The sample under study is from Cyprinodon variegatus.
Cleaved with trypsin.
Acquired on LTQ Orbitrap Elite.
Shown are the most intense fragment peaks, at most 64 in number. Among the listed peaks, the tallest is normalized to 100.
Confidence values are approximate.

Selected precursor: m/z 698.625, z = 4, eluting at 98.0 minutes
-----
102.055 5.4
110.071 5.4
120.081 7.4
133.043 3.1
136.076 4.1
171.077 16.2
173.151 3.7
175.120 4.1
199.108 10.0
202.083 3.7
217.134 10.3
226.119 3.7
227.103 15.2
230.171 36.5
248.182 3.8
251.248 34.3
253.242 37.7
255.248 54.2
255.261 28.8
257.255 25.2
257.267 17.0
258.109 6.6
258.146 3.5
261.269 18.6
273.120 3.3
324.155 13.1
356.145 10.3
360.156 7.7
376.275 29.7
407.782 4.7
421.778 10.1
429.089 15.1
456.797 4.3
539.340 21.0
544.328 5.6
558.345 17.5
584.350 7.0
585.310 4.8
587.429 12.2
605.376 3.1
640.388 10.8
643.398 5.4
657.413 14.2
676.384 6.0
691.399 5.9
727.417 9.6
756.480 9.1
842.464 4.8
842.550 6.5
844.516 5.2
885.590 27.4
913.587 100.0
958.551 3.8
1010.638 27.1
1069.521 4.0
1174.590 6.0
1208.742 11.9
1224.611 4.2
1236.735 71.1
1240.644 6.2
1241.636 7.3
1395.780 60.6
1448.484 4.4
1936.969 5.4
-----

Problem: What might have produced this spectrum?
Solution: {"(+229.16)-K(+229.16)PASAPPEPEEPFDNSTYK(+229.16)": "99%"}

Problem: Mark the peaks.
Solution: 913.587 (b5+) | 1236.735 (b8+) | 230.171 (whole tag) | 376.275 (y1+) | 885.590 (a5+) | 1010.638 (b6+) | 539.340 (y2+) | 324.155 (int(PPE)) | 587.429 (b1+) | 1208.742 (a8+) | 640.388 (y3+) | 356.145 (int(EPE)) | 421.778 (b4++) | 727.417 (y4+) | 360.156 (int(PFD)) | 120.081 (immonium F) | 842.550 (b4+) | 102.055 (immonium E) | 136.076 (immonium Y)